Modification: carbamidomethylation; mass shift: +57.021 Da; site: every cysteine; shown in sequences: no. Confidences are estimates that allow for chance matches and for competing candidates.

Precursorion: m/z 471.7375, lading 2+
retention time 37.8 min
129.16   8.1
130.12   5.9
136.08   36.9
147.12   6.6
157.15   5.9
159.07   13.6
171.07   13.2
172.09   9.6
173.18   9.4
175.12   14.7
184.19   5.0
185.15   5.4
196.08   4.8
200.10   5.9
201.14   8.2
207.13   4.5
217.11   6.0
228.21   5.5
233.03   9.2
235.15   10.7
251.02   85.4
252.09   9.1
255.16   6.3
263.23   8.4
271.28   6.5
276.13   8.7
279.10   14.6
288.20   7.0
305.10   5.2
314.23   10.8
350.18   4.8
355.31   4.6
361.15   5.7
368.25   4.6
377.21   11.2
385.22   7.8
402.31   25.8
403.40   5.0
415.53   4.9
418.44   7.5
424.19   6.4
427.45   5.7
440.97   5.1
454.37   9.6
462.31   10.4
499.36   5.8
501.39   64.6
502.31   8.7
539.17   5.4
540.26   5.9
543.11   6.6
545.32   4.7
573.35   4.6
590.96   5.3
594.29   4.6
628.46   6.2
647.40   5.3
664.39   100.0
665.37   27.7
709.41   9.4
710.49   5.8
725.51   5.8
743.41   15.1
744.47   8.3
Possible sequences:
#1 DYYVNIR - secure
Elemental formula: C43H63N11O13
Monoisotopic mass: 941.4607 Da
Bond coverage: 5 of 6
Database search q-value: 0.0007
Precursor neutral mass: 941.460 Da
Peak identities:
m/z 136.08: Y immonium
m/z 157.15: y1-H2O
m/z 175.12: y1
m/z 251.02: a2
m/z 279.10: b2
m/z 288.20: y2
m/z 385.22: y3-NH3
m/z 402.31: y3
m/z 403.40: y3 M+1
m/z 424.19: b3-H2O
m/z 501.39: y4
m/z 502.31: y4 M+1
m/z 647.40: y5-NH3
m/z 664.39: y5
m/z 665.37: y5 M+1

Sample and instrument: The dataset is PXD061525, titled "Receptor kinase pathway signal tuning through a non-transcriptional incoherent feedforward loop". Organism(s): Arabidopsis thaliana. Recorded for this sample: treatment: CLE45 peptide; material: roots; dose: 20 nM; time: 3 h treatment; extract: anti-GFP immunoprecipitate, gel lane 15-250 kDa. Digestion protease: trypsin. Instrument for these spectra: Orbitrap Fusion. Fragments were measured at unit resolution, so match them within 0.5 m/z.